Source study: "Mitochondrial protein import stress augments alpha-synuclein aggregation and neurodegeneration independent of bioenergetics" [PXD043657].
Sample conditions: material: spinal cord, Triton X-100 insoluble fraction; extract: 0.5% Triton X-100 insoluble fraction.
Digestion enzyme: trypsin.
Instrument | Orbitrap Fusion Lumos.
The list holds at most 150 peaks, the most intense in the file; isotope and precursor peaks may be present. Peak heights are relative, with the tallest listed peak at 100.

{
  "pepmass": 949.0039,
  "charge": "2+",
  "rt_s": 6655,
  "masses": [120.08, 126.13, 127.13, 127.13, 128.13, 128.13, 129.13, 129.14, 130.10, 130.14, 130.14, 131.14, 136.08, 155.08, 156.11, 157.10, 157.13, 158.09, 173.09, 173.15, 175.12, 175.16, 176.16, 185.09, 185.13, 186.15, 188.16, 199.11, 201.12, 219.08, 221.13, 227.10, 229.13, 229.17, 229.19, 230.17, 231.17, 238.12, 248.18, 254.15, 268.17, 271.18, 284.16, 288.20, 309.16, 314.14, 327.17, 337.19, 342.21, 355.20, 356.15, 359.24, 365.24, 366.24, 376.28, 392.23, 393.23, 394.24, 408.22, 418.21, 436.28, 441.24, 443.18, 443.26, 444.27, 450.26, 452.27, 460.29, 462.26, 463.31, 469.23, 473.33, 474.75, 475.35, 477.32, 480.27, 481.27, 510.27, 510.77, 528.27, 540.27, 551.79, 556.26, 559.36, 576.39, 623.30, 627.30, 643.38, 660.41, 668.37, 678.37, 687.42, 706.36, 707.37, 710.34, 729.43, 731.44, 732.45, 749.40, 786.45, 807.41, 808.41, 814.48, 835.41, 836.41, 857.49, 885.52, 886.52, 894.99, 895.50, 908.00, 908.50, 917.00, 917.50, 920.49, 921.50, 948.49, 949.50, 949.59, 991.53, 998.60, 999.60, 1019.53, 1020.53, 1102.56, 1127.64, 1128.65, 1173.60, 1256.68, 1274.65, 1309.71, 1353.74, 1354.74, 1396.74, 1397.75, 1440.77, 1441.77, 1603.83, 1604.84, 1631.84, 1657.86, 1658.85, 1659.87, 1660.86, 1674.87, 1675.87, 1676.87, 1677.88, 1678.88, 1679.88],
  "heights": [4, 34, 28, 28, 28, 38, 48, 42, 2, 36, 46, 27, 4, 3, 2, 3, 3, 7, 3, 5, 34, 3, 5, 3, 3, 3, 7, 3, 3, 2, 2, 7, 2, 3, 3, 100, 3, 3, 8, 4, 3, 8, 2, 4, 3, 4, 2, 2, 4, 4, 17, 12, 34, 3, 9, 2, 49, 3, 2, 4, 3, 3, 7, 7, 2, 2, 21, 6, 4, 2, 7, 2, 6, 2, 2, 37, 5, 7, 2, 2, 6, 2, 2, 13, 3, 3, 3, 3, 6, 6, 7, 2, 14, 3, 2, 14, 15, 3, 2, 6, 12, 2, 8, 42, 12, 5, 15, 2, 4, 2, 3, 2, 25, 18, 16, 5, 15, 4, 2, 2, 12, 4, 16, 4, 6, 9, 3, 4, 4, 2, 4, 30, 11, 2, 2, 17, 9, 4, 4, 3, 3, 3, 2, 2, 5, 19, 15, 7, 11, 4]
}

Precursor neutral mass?
Using (m/z − 1.00728) × 2, the mass is 1895.993 Da.

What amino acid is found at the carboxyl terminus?
Arginine [R].

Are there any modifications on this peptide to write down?
Yes. Mods: a TMT 6/10/11-plex tag on the N-terminus and oxidation on M8.

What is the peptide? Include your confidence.
[+229.1629]-YSPEEIAM[+15.9949]ATVTALR (99%)

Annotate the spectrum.
175.12 y1+, 288.20 y2+, 359.24 y3+, 460.29 y4+, 559.36 y5+, 660.41 y6+, 731.44 y7+, 393.23 b1+, 480.27 b2+, 706.36 b4+, 835.41 b5+, 1019.53 b7+, 158.09 y1-NH3+, 271.18 y2-NH3+, 342.21 y3-NH3+, 443.26 y4-NH3+, 643.38 y6-NH3+, 814.48 y8-CH4SO+, 885.52 y9-CH4SO+, 998.60 y10-CH4SO+, 1127.64 y11-CH4SO+, 1353.74 y13-CH4SO+, 1440.77 y14-CH4SO+, 462.26 b2-H2O+, 1102.56 b8-CH4SO+, 1173.60 b9-CH4SO+, 1274.65 b10-CH4SO+, 365.24 a1+, 452.27 a2+, 678.37 a4+, 807.41 a5+, 991.53 a7+, 917.00 precursor-CH4SO++, 314.14 SPE internal, 356.15 PEE internal, 443.18 SPEE internal, 469.23 PEEI internal, 540.27 PEEIA internal, 136.08 immonium Y, 230.17 whole tag, 126.13 reporter, 127.13 reporter, 127.13 reporter, 128.13 reporter, 128.13 reporter, 129.13 reporter, 129.14 reporter, 130.14 reporter, 130.14 reporter, 131.14 reporter, 231.17 whole tag isotope, 366.24 a1+ isotope, 394.24 b1+ isotope, 444.27 y4-NH3+ isotope, 481.27 b2+ isotope, 707.37 b4+ isotope, 732.45 y7+ isotope, 808.41 a5+ isotope, 836.41 b5+ isotope, 886.52 y9-CH4SO+ isotope, 917.50 precursor-CH4SO++ isotope, 999.60 y10-CH4SO+ isotope, 1020.53 b7+ isotope, 1128.65 y11-CH4SO+ isotope, 1354.74 y13-CH4SO+ isotope, 1441.77 y14-CH4SO+ isotope

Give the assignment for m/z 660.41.
The annotation at m/z 660.41 is y6+, which stands for the last 6 residues (TVTALR), charge 1+.

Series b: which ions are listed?
b1, b2, b4, b5 and b7.

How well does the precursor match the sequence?
Theory gives m/z 949.0006; the error is then +3.5 ppm.

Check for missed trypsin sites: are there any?
Count: 0.